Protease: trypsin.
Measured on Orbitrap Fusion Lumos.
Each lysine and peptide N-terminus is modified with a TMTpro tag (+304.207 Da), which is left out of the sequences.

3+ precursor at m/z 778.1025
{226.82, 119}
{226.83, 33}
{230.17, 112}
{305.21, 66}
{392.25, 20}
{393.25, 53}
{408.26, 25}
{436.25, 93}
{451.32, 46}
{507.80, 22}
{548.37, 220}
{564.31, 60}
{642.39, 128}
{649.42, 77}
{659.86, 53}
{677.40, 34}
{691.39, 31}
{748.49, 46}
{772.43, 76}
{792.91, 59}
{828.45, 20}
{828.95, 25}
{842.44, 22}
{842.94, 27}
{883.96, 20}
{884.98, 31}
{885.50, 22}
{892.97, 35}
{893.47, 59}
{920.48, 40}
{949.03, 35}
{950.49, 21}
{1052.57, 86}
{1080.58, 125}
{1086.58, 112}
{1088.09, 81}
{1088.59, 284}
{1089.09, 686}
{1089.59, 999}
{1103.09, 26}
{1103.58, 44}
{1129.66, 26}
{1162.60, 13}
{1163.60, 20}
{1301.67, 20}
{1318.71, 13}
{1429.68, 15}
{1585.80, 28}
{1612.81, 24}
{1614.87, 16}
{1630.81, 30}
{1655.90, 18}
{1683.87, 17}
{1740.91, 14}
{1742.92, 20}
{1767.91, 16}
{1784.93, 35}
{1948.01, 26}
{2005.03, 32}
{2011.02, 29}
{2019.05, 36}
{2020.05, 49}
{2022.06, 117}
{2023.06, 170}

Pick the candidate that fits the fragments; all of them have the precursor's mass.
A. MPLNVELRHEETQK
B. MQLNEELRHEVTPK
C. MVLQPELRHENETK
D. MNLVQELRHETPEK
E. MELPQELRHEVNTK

Option B: MQLNEELRHEVTPK. Matching b and y ions: 3 for A, 21 for B, 4 for C, 5 for D and 3 for E.

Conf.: secure, 99%
Peaks accounted for:
305.21  tag ion
408.26  a1
436.25  b1
451.32  y1
507.80  y6^2
548.37  y2
564.31  b2
642.39  y8^2
649.42  y3
659.86  b8^2
677.40  b3
748.49  y4
772.43  parent-NH3^3
792.91  b10^2
828.45  y11^2
828.95  y11^2 13C
842.44  b11^2
842.94  b11^2 13C
883.96  b12-H2O^2
892.97  b12^2
893.47  b12^2 13C
920.48  b5
949.03  y13^2
1162.60  b7
1301.67  b8-NH3
1318.71  b8
1655.90  y11
1683.87  b11
1767.91  b12-NH3
1784.93  b12